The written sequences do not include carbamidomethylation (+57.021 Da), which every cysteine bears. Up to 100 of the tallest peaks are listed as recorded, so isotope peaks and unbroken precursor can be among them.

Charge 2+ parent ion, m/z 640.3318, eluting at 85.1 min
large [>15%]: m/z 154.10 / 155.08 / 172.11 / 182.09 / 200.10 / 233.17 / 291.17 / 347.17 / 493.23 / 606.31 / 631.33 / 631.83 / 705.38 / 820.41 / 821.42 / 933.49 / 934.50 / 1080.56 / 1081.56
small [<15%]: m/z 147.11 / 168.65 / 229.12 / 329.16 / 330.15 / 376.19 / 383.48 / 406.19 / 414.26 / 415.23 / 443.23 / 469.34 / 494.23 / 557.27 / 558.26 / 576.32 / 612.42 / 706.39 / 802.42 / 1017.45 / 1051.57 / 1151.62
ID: QAFIDVLSDGSK
Assignment confidence: confident
Other possibilities: none in contention
Chemical formula: C56H90N14O20 | Explained intensity: 80% | Cleavages seen: 9 of 11 | From protein: Aldehyde dehydrogenase domain-containing protein (RvY_10468-1, A0A1D1VLV3) | Residues: 588-599 | Species: Ramazzottius varieornatus | Measured neutral mass: 1278.649 Da | Residues whose order the peaks leave open: Q1-A2, G10-S11
Annotation: 147.11 y1, 172.11 a2, 182.09 b2-H2O, 200.10 b2, 229.12 internal ID, 291.17 y3, 329.16 b3-H2O, 330.15 b3-NH3, 347.17 b3, 376.19 internal FID, 406.19 y4, 443.23 b4-NH3, 493.23 y5, 494.23 y5 iso1, 557.27 b5-H2O, 558.26 b5-NH3, 606.31 y6, 631.33 prec-H2O²⁺, 631.83 prec-H2O²⁺ iso1, 705.38 y7, 820.41 y8, 821.42 y8 iso1, 933.49 y9, 1080.56 y10, 1081.56 y10 iso1

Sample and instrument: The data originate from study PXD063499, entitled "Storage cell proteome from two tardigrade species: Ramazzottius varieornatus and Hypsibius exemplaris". Organisms in this study: Ramazzottius varieornatus and Hypsibius exemplaris. Sample conditions: material: storage cells; treatment: starved 48 h. Protease used: trypsin. The measurements used Orbitrap Exploris 480 as the mass spectrometer and HCD for fragmentation.